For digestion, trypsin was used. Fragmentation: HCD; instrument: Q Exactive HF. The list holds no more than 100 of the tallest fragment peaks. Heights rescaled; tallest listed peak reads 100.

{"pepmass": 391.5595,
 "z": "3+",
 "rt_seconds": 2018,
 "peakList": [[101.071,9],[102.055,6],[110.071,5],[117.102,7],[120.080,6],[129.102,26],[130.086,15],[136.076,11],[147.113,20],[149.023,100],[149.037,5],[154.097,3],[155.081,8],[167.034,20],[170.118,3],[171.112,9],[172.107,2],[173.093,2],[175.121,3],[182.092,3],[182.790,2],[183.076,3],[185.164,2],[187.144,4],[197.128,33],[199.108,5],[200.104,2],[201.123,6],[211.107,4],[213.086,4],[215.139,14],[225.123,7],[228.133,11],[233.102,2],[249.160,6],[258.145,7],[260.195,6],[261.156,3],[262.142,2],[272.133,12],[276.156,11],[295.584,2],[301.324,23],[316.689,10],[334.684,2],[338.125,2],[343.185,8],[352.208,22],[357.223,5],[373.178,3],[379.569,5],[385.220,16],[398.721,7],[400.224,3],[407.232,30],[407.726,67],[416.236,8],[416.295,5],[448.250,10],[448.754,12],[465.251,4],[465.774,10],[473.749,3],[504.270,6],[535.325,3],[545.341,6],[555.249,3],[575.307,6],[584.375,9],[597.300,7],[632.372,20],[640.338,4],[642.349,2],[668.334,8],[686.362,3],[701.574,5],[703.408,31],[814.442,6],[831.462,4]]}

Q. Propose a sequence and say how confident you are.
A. ELVQASERLK
Estimated probability: 0.99

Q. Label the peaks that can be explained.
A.
101.071 imm. Q
102.055 a1
129.102 y1-H2O
130.086 y1-NH3
147.113 y1
215.139 a2
225.123 b2-H2O
260.195 y2
316.689 y5 2+
352.208 y6 2+
407.232 y7-H2O 2+
407.726 y7-NH3 2+
416.236 y7 2+
416.295 y3
465.774 y8 2+
545.341 y4
632.372 y5
703.408 y6
814.442 y7-NH3
831.462 y7

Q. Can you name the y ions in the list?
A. y1, y2, y3, y4, y5, y6, y7 and y8.

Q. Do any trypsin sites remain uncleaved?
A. Cleavage did not occur after R8; the total is 1.